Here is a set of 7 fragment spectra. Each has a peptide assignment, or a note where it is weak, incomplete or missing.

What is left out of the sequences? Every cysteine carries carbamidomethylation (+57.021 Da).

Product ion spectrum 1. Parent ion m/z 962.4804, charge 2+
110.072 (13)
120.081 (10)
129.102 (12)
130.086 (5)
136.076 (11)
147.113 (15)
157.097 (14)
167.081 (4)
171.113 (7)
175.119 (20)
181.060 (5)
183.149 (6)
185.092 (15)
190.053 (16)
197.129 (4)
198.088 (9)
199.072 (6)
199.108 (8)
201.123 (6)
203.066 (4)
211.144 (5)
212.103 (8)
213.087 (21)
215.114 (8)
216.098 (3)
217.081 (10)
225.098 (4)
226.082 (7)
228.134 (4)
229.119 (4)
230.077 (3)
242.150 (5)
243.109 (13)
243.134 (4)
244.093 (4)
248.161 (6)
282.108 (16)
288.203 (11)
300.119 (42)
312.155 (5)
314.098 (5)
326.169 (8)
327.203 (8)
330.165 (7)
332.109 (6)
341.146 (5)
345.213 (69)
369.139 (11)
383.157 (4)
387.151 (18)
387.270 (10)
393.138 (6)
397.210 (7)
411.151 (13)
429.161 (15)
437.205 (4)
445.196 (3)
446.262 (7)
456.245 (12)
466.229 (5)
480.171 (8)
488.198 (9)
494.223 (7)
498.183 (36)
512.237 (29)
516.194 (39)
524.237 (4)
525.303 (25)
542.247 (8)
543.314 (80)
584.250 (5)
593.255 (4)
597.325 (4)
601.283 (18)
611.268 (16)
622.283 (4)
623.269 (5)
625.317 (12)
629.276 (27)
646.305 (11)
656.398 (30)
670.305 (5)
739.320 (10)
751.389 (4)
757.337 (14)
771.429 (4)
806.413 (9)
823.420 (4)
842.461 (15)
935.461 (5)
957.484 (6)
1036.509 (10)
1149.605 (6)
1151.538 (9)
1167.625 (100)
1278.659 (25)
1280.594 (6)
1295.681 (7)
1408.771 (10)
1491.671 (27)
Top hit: SPDSELQPLDADIPTPTK
Conf.: 0.75
Interpreted peaks:
129.102  y1-H2O
130.086  y1-NH3
147.113  y1
157.097  a2
167.081  b2-H2O
171.113  int. PT-CO
183.149  int. PL-CO
185.092  b2
199.072  int. SE-H2O
199.108  int. PT
201.123  int. LD-CO
203.066  int. DS
211.144  int. PL
213.087  int. PD
217.081  int. SE
229.119  int. LD
242.150  int. LQ
243.134  int. EL
248.161  y2
282.108  b3-H2O
300.119  b3
312.155  int. SEL-H2O
314.098  int. DSE-H2O
326.169  int. PLD
327.203  y3-H2O
330.165  int. SEL
332.109  int. DSE
345.213  y3
369.139  b4-H2O
387.151  b4
397.210  int. PLDA
429.161  int. PDSE
445.196  int. DSEL
446.262  y4
488.198  a5
498.183  b5-H2O
512.237  int. PLDAD
516.194  b5
525.303  y5-H2O
542.247  int. PDSEL
543.314  y5
601.283  a6
611.268  b6-H2O
625.317  int. PLDADI
629.276  b6
656.398  y6
670.305  int. PDSELQ
739.320  b7-H2O
757.337  b7
771.429  y7
842.461  y8
957.484  y9
1149.605  y11-H2O
1167.625  y11
1278.659  y12-NH3
1295.681  y12
1408.771  y13

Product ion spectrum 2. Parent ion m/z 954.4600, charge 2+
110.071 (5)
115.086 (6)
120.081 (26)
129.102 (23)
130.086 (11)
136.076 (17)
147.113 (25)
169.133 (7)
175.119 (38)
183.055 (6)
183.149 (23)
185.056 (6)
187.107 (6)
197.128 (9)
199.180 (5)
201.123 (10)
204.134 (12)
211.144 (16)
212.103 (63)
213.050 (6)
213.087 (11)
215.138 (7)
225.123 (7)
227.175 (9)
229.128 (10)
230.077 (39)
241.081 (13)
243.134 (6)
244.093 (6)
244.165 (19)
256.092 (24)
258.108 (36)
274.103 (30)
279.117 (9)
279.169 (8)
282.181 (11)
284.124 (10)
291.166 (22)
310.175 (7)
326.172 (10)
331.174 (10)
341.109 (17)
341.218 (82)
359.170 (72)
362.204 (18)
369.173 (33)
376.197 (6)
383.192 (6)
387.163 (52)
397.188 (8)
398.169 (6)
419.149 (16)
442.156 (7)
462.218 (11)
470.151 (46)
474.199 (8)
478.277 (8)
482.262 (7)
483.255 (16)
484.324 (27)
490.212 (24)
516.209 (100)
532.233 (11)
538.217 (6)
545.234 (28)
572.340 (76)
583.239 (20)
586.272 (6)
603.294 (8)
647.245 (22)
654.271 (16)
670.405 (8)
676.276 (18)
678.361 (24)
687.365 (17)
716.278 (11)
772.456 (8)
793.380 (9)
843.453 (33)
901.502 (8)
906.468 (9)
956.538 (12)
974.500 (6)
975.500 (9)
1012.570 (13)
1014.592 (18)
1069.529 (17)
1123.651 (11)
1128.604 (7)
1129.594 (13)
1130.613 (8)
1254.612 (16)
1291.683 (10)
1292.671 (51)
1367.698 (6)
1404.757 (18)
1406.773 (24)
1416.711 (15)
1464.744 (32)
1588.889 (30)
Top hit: DNVDPLGQYLDAELW[+3.9949]R
Conf.: 0.40
Interpreted peaks:
136.076  immonium Y
175.119  y1
213.050  b2-NH3
230.077  b2
478.277  y3
678.361  y5
793.380  y6
906.468  y7
1069.529  y8
1254.612  y10
1367.698  y11
1464.744  y12

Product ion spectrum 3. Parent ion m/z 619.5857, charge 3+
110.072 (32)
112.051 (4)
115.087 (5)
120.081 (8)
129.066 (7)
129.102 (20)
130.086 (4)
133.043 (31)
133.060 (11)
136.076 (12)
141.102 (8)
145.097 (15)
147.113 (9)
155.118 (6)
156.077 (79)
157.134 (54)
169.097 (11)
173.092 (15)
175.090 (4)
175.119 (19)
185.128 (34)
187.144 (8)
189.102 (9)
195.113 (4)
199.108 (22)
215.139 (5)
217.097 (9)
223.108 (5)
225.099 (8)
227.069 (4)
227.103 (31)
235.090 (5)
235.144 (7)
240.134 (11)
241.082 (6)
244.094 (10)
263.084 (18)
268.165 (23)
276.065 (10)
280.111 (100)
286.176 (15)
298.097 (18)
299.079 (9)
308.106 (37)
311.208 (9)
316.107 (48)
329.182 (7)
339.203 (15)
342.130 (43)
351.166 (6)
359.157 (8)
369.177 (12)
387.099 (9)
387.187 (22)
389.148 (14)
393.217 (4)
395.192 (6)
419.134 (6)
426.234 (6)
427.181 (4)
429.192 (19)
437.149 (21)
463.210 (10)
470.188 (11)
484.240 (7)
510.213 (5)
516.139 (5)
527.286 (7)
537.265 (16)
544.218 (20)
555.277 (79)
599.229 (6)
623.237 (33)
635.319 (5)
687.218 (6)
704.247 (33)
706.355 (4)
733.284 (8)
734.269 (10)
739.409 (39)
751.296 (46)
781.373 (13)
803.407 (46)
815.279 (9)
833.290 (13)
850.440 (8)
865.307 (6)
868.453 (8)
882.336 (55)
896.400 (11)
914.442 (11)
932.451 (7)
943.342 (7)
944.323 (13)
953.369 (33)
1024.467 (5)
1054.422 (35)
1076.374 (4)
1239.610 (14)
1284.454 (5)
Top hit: KEEPAPEDQECDLCH
Conf.: 0.99
Calculated monoisotopic mass: 1855.7353 Da; Cleavages seen: 11 of 14; Order taken from the database: K1-E3, P6-E7
Interpreted peaks:
110.072  immonium H
133.043  immonium C(cam)
156.077  y1
240.134  b2-H2O
298.097  y2-H2O
316.107  y2
342.130  int. PED
369.177  b3-H2O
387.187  b3
389.148  int. CDL
395.192  int. EPAP
427.181  int. EEPA
429.192  y3
470.188  int. PEDQ
484.240  b4
527.286  a5
537.265  b5-H2O
544.218  y4
555.277  b5
599.229  int. PEDQE
704.247  y5
781.373  b7
815.279  y6-H2O
833.290  y6
896.400  b8
943.342  y7-H2O
944.323  y7-NH3
1024.467  b9
1076.374  y8
1284.454  y10-H2O

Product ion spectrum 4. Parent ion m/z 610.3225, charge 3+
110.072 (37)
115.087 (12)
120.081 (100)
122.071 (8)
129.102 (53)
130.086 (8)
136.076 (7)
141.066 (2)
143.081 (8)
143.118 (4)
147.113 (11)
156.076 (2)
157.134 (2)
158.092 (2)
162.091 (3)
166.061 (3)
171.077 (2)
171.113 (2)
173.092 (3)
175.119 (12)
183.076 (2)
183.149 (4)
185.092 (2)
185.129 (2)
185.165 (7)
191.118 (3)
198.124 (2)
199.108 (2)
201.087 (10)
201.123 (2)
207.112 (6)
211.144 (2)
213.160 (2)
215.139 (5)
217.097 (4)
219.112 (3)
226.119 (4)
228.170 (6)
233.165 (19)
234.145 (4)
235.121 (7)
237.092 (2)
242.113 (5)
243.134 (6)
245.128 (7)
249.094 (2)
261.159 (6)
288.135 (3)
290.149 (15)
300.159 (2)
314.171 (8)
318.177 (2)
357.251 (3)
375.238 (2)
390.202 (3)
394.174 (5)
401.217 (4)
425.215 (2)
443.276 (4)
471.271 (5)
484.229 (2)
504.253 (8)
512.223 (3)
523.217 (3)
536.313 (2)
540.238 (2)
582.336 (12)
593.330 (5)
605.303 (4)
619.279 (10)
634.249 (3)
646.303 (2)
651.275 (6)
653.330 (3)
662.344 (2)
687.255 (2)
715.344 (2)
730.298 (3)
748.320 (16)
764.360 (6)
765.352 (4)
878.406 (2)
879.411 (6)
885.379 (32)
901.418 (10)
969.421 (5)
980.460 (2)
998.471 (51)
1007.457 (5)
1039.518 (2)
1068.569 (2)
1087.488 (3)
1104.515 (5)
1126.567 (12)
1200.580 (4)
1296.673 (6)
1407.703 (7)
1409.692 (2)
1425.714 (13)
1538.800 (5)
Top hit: AAFIEAVKPHIQECSK at M+1
Conf.: 0.99
Calculated monoisotopic mass: 1826.9349 Da; Cleavages seen: 13 of 15; Order taken from the database: A6-V7
Interpreted peaks:
110.072  immonium H
115.087  a2
120.081  immonium F
129.102  y1-H2O
130.086  y1-NH3
143.081  b2
143.118  int. AV-CO
147.113  y1
171.113  int. AV
173.092  int. EA-CO
183.076  int. EA-H2O
191.118  int. AF-CO
201.087  int. EA
215.139  int. IE-CO
219.112  int. AF
228.170  int. VK
233.165  int. FI-CO
234.145  y2
235.121  int. PH
243.134  int. IE
261.159  int. FI
290.149  b3
314.171  int. IEA
390.202  int. FIE
394.174  y3
523.217  y4
605.303  int. PHIQE
634.249  y5-NH3
651.275  y5
764.360  y6
901.418  y7
980.460  y8-H2O
998.471  y8
1126.567  y9
1296.673  y11
1407.703  y12-H2O
1425.714  y12
1538.800  y13

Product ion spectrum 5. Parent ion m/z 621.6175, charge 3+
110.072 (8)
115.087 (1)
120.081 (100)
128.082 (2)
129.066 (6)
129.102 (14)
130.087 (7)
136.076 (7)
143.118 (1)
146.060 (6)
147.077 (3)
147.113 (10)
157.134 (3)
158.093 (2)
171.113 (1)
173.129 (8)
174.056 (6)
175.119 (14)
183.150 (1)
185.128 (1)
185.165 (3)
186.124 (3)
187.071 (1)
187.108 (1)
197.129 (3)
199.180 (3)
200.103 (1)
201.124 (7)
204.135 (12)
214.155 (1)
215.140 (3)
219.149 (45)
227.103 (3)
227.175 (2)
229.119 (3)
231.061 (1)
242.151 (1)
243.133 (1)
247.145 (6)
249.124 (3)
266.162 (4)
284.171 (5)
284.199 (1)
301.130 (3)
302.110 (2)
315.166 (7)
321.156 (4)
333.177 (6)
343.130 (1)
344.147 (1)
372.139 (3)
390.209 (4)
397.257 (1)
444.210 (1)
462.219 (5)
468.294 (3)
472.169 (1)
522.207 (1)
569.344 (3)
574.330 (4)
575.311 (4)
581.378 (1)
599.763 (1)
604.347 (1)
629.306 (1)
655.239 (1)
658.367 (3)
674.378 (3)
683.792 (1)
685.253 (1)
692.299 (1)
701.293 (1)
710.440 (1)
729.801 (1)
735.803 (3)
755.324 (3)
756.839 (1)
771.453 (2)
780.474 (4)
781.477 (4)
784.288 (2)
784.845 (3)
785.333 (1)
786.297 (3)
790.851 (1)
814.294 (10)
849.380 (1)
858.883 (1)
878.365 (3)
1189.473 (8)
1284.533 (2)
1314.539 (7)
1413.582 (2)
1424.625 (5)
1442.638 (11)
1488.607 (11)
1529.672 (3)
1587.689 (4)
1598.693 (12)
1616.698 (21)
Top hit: FVSSPEEVFEVIEEGK, carrying a calcium ion in place of two protons (+37.947 Da) at an undetermined site
Conf.: 0.90
Interpreted peaks:
120.081  immonium F
129.102  y1-H2O
130.087  y1-NH3
147.113  y1
186.124  y2-H2O
187.071  int. EG
187.108  y2-NH3
201.124  int. EV-CO
204.135  y2
215.140  int. IE-CO
219.149  a2
229.119  int. EV
243.133  int. IE
247.145  b2
315.166  y3-H2O
333.177  y3
444.210  y4-H2O
462.219  y4
674.378  y6
685.253  b6
786.297  a7
814.294  b7
849.380  y15-H2O++
1189.473  b10
1424.625  y12-H2O
1442.638  y12
1529.672  y13
1598.693  y14-H2O
1616.698  y14

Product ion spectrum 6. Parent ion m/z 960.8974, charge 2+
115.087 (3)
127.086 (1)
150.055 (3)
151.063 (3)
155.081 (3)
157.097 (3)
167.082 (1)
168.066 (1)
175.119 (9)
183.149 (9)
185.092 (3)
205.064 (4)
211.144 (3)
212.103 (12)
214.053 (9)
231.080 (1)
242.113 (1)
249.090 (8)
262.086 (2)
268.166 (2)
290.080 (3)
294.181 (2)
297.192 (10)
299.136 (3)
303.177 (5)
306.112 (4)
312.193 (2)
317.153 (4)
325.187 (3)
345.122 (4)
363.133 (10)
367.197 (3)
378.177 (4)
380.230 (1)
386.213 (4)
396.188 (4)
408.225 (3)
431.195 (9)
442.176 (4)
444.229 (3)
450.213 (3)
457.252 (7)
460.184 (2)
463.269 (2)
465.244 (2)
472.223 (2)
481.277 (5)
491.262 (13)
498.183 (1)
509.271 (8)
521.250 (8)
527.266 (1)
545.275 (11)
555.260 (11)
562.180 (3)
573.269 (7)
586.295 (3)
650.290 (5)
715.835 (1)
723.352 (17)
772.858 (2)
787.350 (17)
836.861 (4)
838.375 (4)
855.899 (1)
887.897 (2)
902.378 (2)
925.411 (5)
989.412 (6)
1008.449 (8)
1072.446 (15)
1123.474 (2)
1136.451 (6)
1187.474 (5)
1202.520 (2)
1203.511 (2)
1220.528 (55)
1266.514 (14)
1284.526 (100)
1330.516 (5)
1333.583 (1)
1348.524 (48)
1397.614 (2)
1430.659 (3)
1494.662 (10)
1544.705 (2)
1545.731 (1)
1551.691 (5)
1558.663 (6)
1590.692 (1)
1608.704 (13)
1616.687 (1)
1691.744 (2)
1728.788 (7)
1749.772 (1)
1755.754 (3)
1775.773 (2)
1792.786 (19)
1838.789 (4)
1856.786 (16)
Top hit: TM[+15.9949]GGPLPDM[+31.9898]SDHEAMQR
Conf.: 0.50
Runners-up: TM[+15.9949]GGPLPDMSDHEAM[+31.9898]QR (0.35)
Interpreted peaks, assuming the first:
175.119  y1
185.092  b2-CH4SO
231.080  b2-H2O
242.113  b3-CH4SO
249.090  b2
299.136  b4-CH4SO
303.177  y2
306.112  b3
345.122  b4-H2O
363.133  b4
396.188  b5-CH4SO
442.176  b5-H2O
460.184  b5
509.271  b6-CH4SO
545.275  a6
555.260  b6-H2O
573.269  b6
836.861  y15++
1136.451  y9
1330.516  y11-H2O
1348.524  y11
1558.663  y13

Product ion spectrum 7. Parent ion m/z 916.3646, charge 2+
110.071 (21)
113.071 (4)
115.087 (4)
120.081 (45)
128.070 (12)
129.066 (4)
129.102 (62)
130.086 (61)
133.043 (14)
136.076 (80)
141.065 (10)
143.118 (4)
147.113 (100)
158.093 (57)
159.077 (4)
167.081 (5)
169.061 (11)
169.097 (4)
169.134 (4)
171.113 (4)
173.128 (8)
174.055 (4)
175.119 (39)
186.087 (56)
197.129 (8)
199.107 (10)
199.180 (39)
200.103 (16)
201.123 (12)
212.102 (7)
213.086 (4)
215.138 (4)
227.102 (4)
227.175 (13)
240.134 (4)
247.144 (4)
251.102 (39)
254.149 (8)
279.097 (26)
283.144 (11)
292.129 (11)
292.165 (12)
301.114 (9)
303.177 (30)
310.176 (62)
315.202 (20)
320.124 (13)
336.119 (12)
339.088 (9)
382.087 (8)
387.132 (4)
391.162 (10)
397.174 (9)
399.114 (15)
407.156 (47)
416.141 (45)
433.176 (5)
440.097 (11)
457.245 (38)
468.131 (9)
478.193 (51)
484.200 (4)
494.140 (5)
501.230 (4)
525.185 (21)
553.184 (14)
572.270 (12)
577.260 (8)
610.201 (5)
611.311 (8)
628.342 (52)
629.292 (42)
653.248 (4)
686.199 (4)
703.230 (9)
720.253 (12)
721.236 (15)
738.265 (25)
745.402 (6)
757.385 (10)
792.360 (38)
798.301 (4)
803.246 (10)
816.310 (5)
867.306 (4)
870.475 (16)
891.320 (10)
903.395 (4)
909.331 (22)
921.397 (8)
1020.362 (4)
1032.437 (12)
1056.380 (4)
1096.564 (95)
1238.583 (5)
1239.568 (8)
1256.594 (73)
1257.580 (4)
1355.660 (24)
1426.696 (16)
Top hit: NADDITQEEYGDFYK with an aluminium ion in place of three protons (+23.958 Da); the site is not settled
Conf.: 0.90
Interpreted peaks:
120.081  immonium F
129.102  y1-H2O
130.086  y1-NH3
136.076  immonium Y
147.113  y1
158.093  a2
169.061  b2-NH3
186.087  b2
292.165  y2-H2O
301.114  b3
310.176  y2
320.124  int. GDF
336.119  int. YGD
440.097  b4
457.245  y3
525.185  a5
553.184  b5
572.270  y4
629.292  y5
792.360  y6
903.395  y7-H2O
921.397  y7
1032.437  y8-H2O

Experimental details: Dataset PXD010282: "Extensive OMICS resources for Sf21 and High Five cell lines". Species in the dataset: Spodoptera frugiperda and Trichoplusia ni. enzyme=trypsin. Fragment m/z values are singly charged equivalents where a charge could be assigned, and as recorded otherwise.